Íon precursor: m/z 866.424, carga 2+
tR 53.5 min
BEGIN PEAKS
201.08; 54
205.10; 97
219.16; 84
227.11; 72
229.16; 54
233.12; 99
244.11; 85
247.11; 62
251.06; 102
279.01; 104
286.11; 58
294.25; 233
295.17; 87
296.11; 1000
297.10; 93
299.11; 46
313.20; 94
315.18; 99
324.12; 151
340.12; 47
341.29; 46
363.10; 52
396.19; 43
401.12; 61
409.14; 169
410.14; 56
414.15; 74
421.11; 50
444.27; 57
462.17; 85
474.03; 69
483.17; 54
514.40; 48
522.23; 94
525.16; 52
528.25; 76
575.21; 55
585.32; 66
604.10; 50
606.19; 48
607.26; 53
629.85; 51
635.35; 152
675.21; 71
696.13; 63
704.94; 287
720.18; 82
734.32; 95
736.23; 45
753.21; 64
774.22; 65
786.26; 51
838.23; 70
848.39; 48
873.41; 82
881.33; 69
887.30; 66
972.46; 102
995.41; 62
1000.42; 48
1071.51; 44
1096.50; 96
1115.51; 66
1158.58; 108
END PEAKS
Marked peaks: [(294.25, "y2"), (409.14, "y3"), (522.23, "y4"), (635.35, "y5"), (734.32, "y6"), (995.41, "y8"), (1096.50, "y9"), (704.94, "y12(2+)"), (324.12, "b2"), (421.11, "b3"), (720.18, "b6-NH3"), (296.11, "a2"), (410.14, "y3 M+1")]
Best candidate: C(+57.02)YPSQTNFVLIDFK, probability 99%
Modified residues: carbamidomethylation on C1
Monoisotopic mass: 1730.8338 Da
Cleavages seen: 9 of 13
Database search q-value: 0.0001
Precursor neutral mass: 1730.833 Da

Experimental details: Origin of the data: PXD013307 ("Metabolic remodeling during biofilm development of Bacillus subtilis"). Species sampled: Bacillus subtilis subsp. subtilis NCIB 3610 = ATCC 6051 = DSM 10. Recorded for this sample: strain: NCIB 3610; material: pellicle biofilm cells; time: 32 h. Digestion was done with trypsin. Fragmentation was done with HCD. Low-resolution MS/MS; allow 0.5 m/z on fragment masses.